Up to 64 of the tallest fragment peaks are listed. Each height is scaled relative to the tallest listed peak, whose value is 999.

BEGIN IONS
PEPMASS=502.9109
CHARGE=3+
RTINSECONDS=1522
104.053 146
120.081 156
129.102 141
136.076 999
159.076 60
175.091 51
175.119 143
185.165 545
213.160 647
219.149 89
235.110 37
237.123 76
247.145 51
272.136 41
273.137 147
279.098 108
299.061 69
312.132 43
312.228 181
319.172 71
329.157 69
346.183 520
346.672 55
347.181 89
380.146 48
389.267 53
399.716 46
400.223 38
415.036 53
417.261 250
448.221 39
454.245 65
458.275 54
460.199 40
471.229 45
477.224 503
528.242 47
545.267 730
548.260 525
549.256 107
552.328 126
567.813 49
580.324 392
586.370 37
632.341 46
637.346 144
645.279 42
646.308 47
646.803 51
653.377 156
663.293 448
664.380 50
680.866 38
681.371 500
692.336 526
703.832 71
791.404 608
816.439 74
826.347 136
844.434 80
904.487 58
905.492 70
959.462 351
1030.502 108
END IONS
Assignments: 104.053 -> imm. M, 120.081 -> imm. F, 136.076 -> imm. Y, 175.119 -> y1, 272.136 -> y2-17, 279.098 -> YD internal, 329.157 -> y3-17, 346.183 -> y3, 380.146 -> TYD internal, 389.267 -> a3, 417.261 -> b3, 460.199 -> y4-17, 471.229 -> b7-18^2, 477.224 -> y4, 548.260 -> y5, 552.328 -> a4, 580.324 -> b4, 645.279 -> y6-18, 653.377 -> a5, 663.293 -> y6, 681.371 -> b5, 816.439 -> a6, 826.347 -> y7, 844.434 -> b6, 959.462 -> b7, 1030.502 -> b8
Putative IDs:
- RFLYTYDAMGNR	99%
Modified residues: none | Calculated monoisotopic mass: 1505.7085 Da | Bond coverage: 8 of 11 | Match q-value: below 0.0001 | Protein: Uncharacterized protein (Amuc_1385, B2UKT6) | Position in protein: 122-133 | Protein's organism: Akkermansia muciniphila | Order taken from the database: R1-L3, G10-N11
Apparently also in the isolation window: VLVFPEGSR (2+, m/z 502.28): 213.160 -> b2, 312.228 -> b3, 319.172 -> y3, 545.267 -> y5, 692.336 -> y6, 791.404 -> y7, 904.487 -> y8

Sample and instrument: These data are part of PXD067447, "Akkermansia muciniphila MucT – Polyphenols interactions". Taxon: Akkermansia muciniphila ATCC BAA-835. Recorded for this sample: strain: MucT (ATCC BAA-835); material: cells; medium: basal medium; treatment: vehicle control; time: 12 h. The digest was prepared with trypsin. Instrument: Orbitrap Exploris 480; fragmentation: HCD.